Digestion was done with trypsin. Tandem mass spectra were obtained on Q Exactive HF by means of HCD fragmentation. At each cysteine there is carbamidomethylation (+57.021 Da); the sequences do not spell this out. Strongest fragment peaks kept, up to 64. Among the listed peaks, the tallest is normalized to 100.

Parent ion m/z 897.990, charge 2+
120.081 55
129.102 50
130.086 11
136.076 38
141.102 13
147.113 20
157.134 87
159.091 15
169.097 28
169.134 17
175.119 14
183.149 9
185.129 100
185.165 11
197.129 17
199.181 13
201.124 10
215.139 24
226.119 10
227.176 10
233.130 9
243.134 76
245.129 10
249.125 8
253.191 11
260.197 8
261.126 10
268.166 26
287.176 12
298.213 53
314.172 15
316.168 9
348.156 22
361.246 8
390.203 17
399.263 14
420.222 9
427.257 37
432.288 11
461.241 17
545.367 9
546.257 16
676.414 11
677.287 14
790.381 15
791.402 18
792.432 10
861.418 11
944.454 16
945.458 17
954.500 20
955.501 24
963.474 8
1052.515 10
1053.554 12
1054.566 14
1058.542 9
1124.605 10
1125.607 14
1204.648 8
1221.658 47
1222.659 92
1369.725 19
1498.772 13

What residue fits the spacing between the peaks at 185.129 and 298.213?
Subtraction gives 113.084, which matches the residue mass of leucine or isoleucine (L/I) (113.084).

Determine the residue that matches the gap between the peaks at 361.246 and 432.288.
Spacing 71.042 -> alanine (A), residue mass 71.037.

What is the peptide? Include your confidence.
AIIEFPAVYDMLATIK
Estimated probability: 99%

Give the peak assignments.
m/z 120.081: imm F
m/z 129.102: y1-H2O
m/z 130.086: y1-NH3
m/z 136.076: imm Y
m/z 147.113: y1
m/z 157.134: a2
m/z 185.129: b2
m/z 260.197: y2
m/z 268.166: int. PAV
m/z 298.213: b3
m/z 316.168: int. FPA
m/z 361.246: y3
m/z 390.203: int. IEF
m/z 399.263: a4
m/z 427.257: b4
m/z 432.288: y4
m/z 545.367: y5
m/z 546.257: int. PAVYD
m/z 676.414: y6
m/z 954.500: y8
m/z 1124.605: y10
m/z 1221.658: y11

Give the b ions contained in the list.
b2, b3 and b4.